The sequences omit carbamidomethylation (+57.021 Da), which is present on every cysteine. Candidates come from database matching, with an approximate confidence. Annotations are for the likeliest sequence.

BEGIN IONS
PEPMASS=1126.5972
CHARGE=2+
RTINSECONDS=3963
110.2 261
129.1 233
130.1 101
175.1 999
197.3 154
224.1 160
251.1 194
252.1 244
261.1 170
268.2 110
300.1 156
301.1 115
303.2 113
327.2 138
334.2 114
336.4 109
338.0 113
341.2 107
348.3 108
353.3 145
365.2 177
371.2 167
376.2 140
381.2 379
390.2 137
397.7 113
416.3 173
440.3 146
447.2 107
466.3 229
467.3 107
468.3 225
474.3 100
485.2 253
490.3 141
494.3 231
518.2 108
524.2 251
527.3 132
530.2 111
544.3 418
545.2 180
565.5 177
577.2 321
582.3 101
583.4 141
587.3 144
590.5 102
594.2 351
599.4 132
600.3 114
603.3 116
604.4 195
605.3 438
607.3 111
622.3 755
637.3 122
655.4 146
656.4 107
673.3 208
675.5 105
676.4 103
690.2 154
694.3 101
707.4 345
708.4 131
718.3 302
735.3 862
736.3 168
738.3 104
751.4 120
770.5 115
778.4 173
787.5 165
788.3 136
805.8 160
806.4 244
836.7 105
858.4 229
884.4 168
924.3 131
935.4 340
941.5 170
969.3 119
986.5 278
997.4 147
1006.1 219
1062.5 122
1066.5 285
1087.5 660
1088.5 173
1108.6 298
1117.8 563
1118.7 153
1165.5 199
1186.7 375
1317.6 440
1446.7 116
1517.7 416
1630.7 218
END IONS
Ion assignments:
- 175.1: y1
- 735.3: b6
- 622.3: b5
- 1087.5: y9
- 1117.8: parent-H2O++
- 1317.6: y11
- 605.3: b5-NH3
- 544.3: y4
- 1517.7: y13
- 1186.7: y10
- 594.2: y10++ or a5
- 707.4: a6
- 935.4: b8
- 718.3: b6-NH3
- 1066.5: b9
- 986.5: y8
- 110.2: H immonium
- 485.2: b4
- 806.4: b7
- 858.4: y7
- 1006.1: y17++
- 1630.7: y14
- 673.3: y5
- 1165.5: b10
- 604.4: b5-H2O
- 545.2: y4 isotope
- 1088.5: y9 isotope
- 416.3: y3
- 778.4: a7
- 941.5: y16++
- 736.3: b6 isotope
- 884.4: y15++
- 371.2: b3
- 787.5: y6
- 224.1: b2-H2O
- 527.3: y4-NH3
- 1062.5: y18++
- 1446.7: y12
- 303.2: y2
Suggested sequence: KLENHLAEMVTQANEQLKR (0.99)
PTMs: none | Error: +2.5 ppm | Cleavages seen: 18 of 18 | Neutral mass: 2251.180 Da

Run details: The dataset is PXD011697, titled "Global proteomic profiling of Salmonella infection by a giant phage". The sample originates from Salmonella phage SPN3US. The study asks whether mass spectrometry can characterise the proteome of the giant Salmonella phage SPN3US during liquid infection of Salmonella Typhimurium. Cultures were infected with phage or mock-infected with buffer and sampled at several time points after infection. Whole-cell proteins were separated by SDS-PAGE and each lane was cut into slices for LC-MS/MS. Recorded for this sample: material: cells; medium: M9CA medium with glucose. Digestion: trypsin. The data come from Orbitrap Fusion Lumos. Fragment m/z values are accurate only to about 0.5.